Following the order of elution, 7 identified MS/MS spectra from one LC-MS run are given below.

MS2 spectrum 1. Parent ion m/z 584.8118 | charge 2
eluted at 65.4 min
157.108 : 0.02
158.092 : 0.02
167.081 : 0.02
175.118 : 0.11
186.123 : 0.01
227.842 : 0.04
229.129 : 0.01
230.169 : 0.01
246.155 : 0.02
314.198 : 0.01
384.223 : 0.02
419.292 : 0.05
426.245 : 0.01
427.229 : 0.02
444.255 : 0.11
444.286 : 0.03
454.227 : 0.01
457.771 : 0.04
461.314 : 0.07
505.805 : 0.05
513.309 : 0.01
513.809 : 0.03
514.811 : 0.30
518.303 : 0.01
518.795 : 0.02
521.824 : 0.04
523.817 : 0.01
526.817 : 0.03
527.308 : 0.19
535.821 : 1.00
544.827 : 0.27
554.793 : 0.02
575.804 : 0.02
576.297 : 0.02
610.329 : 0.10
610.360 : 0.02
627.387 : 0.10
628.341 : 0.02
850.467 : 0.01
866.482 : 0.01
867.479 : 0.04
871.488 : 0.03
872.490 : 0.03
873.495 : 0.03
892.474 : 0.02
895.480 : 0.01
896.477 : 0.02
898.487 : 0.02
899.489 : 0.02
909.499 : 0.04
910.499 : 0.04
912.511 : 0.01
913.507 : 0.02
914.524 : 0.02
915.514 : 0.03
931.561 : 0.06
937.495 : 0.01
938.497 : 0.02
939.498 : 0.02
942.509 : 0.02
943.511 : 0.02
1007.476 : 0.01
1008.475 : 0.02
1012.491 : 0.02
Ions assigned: 157.11: y1-H2O; 158.09: y1-NH3; 175.12: y1; 229.13: y2-NH3; 246.16: y2; 426.25: y4-H2O; 427.23: y4-NH3; 444.26: y4; 461.31: b1; 535.82: parent-H3PO4^2; 575.80: parent-H2O^2; 576.30: parent-NH3^2; 610.33: y6-H3PO4; 627.39: b3-H3PO4
First choice: (tmtpro)-RPS(ph)PTAR
Confidence in the match: probable
Precursor error: +0.4 ppm; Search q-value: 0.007; From protein: Testis-specific gene 10 protein (TSGA10, Q9BZW7); Residues: 11-17

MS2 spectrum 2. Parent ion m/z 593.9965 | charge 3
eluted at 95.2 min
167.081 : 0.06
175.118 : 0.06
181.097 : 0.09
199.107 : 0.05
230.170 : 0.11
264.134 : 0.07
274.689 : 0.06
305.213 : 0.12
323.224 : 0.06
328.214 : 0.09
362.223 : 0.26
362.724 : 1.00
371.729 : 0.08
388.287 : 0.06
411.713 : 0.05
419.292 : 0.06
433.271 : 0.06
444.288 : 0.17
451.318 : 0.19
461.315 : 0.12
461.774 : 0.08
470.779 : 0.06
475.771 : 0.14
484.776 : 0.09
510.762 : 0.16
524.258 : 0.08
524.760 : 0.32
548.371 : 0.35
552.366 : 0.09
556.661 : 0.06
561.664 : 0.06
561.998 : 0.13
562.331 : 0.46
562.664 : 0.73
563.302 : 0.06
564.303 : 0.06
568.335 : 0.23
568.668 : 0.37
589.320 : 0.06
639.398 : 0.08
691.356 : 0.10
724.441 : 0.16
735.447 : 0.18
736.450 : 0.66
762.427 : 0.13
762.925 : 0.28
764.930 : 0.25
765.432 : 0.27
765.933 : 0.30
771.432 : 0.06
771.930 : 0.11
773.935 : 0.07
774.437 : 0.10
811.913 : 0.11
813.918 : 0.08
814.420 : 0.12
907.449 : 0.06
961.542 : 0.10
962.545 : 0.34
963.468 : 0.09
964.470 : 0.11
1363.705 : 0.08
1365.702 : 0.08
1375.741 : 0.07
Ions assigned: 274.69: y2^2; 305.21: intact tag; 433.27: b1; 451.32: y1; 548.37: y2; 691.36: b3; 963.47: b7; 964.47: b7 M+1
First choice: (tmtpro)-QEEASGGPTAPK(tmtpro)
Confidence in the match: probable
Precursor error: +1.0 ppm; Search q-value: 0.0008; From protein: Vasodilator-stimulated phosphoprotein (VASP, P50552); Residues: 241-252

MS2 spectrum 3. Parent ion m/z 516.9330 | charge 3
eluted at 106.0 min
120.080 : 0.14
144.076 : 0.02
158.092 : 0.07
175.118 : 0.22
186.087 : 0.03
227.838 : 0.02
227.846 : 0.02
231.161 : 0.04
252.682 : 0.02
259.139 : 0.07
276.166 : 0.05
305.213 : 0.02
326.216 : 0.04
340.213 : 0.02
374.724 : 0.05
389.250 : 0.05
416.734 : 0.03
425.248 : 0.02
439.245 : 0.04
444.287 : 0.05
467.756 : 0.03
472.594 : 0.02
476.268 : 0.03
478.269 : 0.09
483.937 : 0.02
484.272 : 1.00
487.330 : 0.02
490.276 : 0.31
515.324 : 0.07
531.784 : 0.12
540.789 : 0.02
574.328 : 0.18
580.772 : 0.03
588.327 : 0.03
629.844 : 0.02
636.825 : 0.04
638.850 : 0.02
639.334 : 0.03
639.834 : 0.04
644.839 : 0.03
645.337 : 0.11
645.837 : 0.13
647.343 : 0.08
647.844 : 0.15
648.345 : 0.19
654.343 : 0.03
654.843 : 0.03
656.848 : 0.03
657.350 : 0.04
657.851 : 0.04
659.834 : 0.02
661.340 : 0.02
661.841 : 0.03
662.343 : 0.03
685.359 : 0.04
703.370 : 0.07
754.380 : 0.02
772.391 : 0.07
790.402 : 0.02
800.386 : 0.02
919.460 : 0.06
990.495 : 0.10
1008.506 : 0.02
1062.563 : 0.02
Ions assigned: 120.08: imm. F; 158.09: y1-NH3; 175.12: y1; 186.09: GQ internal; 231.16: b1^2; 259.14: y2-NH3; 276.17: y2; 305.21: intact tag; 340.21: b3^2; 374.72: b4-H3PO4^2; 389.25: y3; 439.25: b5-H3PO4^2; 467.76: b6-H3PO4^2; 484.27: parent-H3PO4^3; 515.32: b2-NH3; 531.78: b7-H3PO4^2; 574.33: y5; 580.77: b7^2; 588.33: b8-H3PO4^2; 638.85: b9-H3PO4^2; 685.36: y6-H2O; 703.37: y6; 772.39: y7-H3PO4; 919.46: y8-H3PO4; 990.50: y9-H3PO4; 1062.56: b7-H3PO4
First choice: (tmtpro)-RAFS(ph)EGQITR
Confidence in the match: confident
Precursor error: -0.7 ppm; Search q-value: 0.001; From protein: Cell division cycle-associated 7-like protein (CDCA7L, Q96GN5); Residues: 258-267

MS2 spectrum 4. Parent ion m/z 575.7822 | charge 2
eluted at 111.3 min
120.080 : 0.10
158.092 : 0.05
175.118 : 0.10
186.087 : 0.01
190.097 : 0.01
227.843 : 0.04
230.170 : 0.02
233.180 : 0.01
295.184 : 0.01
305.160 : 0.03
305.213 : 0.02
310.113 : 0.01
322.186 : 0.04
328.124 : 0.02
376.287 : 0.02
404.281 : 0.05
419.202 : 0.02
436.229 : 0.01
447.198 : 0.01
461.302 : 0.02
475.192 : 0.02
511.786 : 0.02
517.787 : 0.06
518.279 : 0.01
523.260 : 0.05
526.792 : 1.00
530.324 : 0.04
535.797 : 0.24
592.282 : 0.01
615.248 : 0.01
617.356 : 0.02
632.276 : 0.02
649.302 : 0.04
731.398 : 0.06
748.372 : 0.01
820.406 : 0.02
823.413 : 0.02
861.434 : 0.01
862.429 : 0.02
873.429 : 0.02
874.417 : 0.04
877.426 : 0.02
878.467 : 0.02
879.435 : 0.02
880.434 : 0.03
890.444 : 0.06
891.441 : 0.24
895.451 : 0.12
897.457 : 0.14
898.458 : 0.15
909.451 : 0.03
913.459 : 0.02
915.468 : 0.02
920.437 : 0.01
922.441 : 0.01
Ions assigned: 120.08: imm. F; 158.09: y1-NH3; 175.12: y1; 305.16: y2-NH3; 305.21: intact tag; 322.19: y2; 376.29: a1; 404.28: b1; 419.20: y3-NH3; 436.23: y3; 461.30: b2; 523.26: y4; 526.79: parent-H3PO4^2; 530.32: b3-H3PO4; 592.28: y5-H3PO4; 617.36: b4-H3PO4; 649.30: y6-H3PO4; 731.40: b5-H3PO4; 878.47: b6-H3PO4
First choice: (tmtpro)-VGS(ph)SNFR
Confidence in the match: confident
Precursor error: -0.5 ppm; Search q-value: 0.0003; From protein: Keratin, type II cytoskeletal 8 (KRT8, P05787); Residues: 41-47

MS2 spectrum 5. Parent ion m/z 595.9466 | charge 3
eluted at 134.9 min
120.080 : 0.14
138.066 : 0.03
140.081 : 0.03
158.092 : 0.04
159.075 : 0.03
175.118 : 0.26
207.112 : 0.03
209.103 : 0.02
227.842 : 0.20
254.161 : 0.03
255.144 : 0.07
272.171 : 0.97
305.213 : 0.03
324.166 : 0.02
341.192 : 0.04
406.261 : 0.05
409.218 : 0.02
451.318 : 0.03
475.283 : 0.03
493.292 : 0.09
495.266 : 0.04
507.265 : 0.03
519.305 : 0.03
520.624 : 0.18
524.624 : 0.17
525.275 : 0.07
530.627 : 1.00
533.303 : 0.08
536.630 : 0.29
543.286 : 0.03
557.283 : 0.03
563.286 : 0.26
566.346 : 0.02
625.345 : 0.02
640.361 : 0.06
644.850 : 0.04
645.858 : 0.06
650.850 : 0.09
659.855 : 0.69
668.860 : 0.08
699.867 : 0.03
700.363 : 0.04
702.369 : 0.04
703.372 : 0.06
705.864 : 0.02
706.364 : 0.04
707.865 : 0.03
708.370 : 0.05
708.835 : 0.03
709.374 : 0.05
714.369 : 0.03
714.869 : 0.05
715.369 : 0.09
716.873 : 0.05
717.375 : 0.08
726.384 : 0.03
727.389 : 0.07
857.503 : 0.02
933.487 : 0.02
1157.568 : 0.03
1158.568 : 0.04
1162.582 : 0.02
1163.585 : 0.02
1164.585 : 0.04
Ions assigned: 120.08: imm. F; 158.09: y1-NH3; 175.12: y1; 254.16: y2-H2O; 255.14: y2-NH3; 272.17: y2; 305.21: intact tag; 341.19: y3-H3PO4; 406.26: b1; 475.28: b2-H2O; 493.29: b2; 525.28: y5-H3PO4; 533.30: b7-H3PO4^2; 563.29: parent-H3PO4^3; 625.35: b9-H3PO4^2; 640.36: b3; 727.39: b4; 1163.59: b7
First choice: (tmtpro)-TSFSLS(ph)RPSS(ph)PR
Confidence in the match: probable
Could also be: (tmtpro)-TSFS(ph)LSRPSS(ph)PR - unlikely
These differ only in where the modification sits.
Precursor error: -0.3 ppm; From protein: RNA exonuclease 1 homolog (REXO1, Q8N1G1); Residues: 905-916

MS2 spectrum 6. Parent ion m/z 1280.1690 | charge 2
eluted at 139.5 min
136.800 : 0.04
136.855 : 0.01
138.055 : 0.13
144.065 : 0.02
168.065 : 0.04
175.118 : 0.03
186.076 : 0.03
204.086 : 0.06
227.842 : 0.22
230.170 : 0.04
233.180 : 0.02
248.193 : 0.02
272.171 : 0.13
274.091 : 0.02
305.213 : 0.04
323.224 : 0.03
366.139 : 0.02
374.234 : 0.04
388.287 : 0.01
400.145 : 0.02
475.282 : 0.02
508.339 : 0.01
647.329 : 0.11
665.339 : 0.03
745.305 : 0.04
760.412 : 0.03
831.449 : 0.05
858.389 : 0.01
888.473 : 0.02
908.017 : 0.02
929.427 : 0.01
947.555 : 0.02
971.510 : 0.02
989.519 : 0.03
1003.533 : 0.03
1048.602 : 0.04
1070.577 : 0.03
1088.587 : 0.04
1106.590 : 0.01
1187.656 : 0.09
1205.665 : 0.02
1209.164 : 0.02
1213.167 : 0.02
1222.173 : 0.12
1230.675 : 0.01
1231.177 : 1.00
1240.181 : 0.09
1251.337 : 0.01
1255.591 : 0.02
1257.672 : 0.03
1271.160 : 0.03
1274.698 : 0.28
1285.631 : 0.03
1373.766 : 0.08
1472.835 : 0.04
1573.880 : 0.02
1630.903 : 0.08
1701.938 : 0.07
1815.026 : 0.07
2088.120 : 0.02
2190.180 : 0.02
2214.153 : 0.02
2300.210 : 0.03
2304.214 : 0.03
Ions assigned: 175.12: y1; 272.17: y2; 305.21: intact tag; 475.28: b2-H3PO4; 647.33: b4-H3PO4; 745.31: b4; 760.41: b5-H3PO4; 831.45: b6-H3PO4; 858.39: b5; 888.47: b7-H3PO4; 908.02: y14^2; 929.43: b6; 947.56: y5; 989.52: b8-H3PO4; 1003.53: PETNK(tmtpro)E internal; 1048.60: y6; 1088.59: b9-H3PO4; 1187.66: b10-H3PO4; 1231.18: parent-H3PO4^2; 1257.67: y8-NH3; 1271.16: parent-H2O^2; 1274.70: y8; 1285.63: b10; 1373.77: y9; 1472.84: y10; 1573.88: y11; 1630.90: y12; 1701.94: y13; 1815.03: y14; 2088.12: y17; 2190.18: b16-H3PO4
First choice: (tmtpro)-S(ph)TGDIAGTVVPETNK(tmtpro)EPR
Confidence in the match: probable
Precursor error: -0.2 ppm; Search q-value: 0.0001; From protein: Tight junction protein 2 (TJP2, Q9UDY2); Residues: 461-478

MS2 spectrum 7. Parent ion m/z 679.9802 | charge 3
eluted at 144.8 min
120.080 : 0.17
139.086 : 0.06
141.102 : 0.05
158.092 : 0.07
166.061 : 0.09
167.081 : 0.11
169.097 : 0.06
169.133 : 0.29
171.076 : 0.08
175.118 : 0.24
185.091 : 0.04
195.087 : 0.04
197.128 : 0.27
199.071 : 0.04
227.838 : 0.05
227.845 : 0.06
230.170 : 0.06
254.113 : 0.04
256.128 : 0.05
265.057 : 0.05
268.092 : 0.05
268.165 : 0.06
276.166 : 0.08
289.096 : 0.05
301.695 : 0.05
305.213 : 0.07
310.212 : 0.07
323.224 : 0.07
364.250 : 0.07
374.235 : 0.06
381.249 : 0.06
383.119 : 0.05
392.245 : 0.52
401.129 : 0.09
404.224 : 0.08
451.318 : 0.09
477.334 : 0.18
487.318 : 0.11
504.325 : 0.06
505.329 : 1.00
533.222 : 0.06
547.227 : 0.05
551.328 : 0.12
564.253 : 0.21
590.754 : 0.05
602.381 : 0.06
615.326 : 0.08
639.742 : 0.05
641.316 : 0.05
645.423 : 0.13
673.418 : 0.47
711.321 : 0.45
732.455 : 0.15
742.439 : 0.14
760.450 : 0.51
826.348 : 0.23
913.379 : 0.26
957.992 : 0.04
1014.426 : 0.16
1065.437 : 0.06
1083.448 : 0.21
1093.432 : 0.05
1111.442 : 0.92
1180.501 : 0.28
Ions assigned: 120.08: imm. F; 141.10: PA-CO internal; 158.09: y1-NH3; 167.08: SP-H2O internal; 169.10: PA internal; 175.12: y1; 185.09: SP internal; 256.13: PAS internal; 265.06: PS(ph) internal; 276.17: y2; 289.10: C(cam)Q internal; 305.21: intact tag; 364.25: a1; 392.25: b1; 404.22: y3; 477.33: a2; 487.32: b2-H2O; 505.33: b2; 547.23: y4-NH3; 564.25: y4; 590.75: y10-H3PO4^2; 602.38: b3; 639.74: y10^2; 645.42: a4; 673.42: b4; 711.32: y5; 732.46: a5; 742.44: b5-H2O; 760.45: b5; 826.35: y6; 913.38: y7; 1014.43: y8; 1083.45: y9-H3PO4; 1180.50: y10-H3PO4
First choice: (tmtpro)-SLPASPS(ph)TSDFC(cam)QTR
Confidence in the match: probable
Precursor error: -0.6 ppm; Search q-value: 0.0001; From protein: Afadin- and alpha-actinin-binding protein (SSX2IP, Q9Y2D8); Residues: 536-550

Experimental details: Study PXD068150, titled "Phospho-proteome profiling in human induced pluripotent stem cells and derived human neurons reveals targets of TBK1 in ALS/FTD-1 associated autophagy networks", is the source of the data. Source organism: Homo sapiens. Sample conditions: method: TMTpro 18-plex, Orbitrap HCD MS2. Digestion was done with trypsin. How were the ions fragmented? By HCD.